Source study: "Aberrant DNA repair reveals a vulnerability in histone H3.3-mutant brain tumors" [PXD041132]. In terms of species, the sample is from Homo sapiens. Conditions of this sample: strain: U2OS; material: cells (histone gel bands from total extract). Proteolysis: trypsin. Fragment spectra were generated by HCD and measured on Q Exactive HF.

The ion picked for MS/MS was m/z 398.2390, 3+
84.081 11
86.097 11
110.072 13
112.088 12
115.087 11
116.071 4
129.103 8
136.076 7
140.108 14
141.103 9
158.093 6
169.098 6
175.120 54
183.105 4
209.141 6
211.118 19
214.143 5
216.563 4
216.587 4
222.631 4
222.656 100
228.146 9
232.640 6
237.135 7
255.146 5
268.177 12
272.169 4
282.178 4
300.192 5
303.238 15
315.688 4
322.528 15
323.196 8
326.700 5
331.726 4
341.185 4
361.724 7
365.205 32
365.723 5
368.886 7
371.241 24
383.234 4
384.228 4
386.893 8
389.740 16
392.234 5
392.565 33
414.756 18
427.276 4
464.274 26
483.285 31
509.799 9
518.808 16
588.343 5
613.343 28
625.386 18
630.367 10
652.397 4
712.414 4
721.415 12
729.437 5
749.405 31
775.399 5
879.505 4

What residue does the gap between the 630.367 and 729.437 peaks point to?
The difference is 99.070, which corresponds to valine (V), residue mass 99.068.

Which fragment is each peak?
175.12: y1 +R | 222.66: y3²⁺ +IR | 630.37: y5 +GE | 315.69: y5²⁺ | 729.44: y6 +V | 414.76: y7²⁺ +V | 483.29: y8²⁺ +H | 322.53: y8³⁺ | 228.15: b2 +AR | 365.21: b3 +H | 183.11: b3²⁺ | 464.27: b4 +V | 232.64: b4²⁺ | 282.18: b5²⁺ +V | 749.41: b7 +GE | 509.80: b9²⁺ +IR | 158.09: y1-NH3 | 427.28: y3-NH3 | 214.14: y3-NH3²⁺ | 613.34: y5-NH3 | 712.41: y6-NH3 | 211.12: b2-NH3 | 721.42: a7 | 392.23: prec-H2O³⁺ | 392.57: prec-NH3³⁺ | 209.14: int(HV-CO) | 237.14: int(HV) | 86.10: immonium L/I | 110.07: immonium H | 112.09: immonium R-NH3

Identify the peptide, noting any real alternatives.
ARHVVGEIRR, 0.99